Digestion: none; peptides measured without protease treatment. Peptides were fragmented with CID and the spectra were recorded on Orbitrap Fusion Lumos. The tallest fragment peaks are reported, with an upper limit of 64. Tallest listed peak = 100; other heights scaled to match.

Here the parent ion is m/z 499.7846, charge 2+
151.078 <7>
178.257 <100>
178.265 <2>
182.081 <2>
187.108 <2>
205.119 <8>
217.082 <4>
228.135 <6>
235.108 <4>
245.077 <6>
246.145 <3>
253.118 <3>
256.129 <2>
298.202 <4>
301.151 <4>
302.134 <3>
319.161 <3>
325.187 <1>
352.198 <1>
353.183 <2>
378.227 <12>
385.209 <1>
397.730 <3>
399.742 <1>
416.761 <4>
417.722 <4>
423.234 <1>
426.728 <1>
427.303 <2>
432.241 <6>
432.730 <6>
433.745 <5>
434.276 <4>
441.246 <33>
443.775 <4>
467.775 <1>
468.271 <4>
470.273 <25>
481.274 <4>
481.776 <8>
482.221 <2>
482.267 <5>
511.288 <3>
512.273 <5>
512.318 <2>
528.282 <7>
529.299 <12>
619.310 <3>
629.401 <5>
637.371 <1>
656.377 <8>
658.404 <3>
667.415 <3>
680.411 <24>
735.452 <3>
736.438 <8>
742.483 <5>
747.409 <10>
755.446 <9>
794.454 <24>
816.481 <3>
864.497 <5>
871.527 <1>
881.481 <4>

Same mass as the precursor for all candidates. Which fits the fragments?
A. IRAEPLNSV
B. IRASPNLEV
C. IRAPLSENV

Which one? A, IRAEPLNSV. A count of matched b and y ions gives 10 for A, 2 for B and 2 for C.

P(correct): 99%
Peak labels:
187.108: y2-H2O
205.119: y2
301.151: y3-H2O
302.134: y3-NH3
319.161: y3
325.187: internal-PLN
397.730: b7²⁺
432.241: y4
432.730: b8-NH3²⁺
441.246: b8²⁺
470.273: b4
511.288: y5-H2O
512.273: y5-NH3
529.299: y5
680.411: b6
794.454: b7
881.481: b8